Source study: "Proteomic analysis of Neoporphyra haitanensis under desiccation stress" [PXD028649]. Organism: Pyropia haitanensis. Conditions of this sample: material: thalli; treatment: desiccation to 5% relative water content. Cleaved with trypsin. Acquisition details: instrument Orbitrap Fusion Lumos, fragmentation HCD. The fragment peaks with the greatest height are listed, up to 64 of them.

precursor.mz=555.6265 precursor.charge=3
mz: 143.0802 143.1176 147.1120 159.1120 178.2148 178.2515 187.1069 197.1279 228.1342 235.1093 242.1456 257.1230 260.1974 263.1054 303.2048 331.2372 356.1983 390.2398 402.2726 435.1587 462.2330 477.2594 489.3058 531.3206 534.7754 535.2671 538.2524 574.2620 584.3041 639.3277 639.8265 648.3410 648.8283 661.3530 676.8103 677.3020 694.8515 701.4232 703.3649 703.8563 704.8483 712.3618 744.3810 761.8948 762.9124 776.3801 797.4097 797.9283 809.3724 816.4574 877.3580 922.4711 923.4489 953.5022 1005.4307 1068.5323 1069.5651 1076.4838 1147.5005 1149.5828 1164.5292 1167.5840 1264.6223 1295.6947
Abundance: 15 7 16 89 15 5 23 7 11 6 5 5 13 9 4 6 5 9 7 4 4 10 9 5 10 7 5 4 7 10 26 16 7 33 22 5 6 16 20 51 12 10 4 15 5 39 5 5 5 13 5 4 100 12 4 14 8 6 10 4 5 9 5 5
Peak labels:
- y1 +K, 147.1120
- y2 +L, 260.1974
- y3 +A, 331.2372
- y4 +A, 402.2726
- y5 +E, 531.3206
- y7 +GL, 701.4232
- y8 +D, 816.4574
- y9 +H, 953.5022
- y9++, 477.2594
- y10 +D, 1068.5323
- y10++, 534.7754
- y11 +V, 1167.5840
- y11++, 584.3041
- y12++ +Q, 648.3410
- y14++ +VQ, 761.8948
- y15++ +A, 797.4097
- b2 +AA, 143.0802
- b3 +V, 242.1456
- b7, 712.3618
- y11-H2O, 1149.5828
- y12-H2O++, 639.3277
- y12-NH3++, 639.8265
- y13-H2O++, 703.3649
- y13-NH3++, 703.8563
Likeliest peptide: AAVQQVDHDGLEAALK (0.99)
Calculated mass: 1663.8529 Da
Mass error: +2.8 ppm
Explained intensity: 37%
Protein: Uncharacterized protein (I4F81_003473, A0ACC3BSI3)
Location: 245-260
Peptide ends: one end was not made by the enzyme
Order not fixed by the main ion series: G10-L11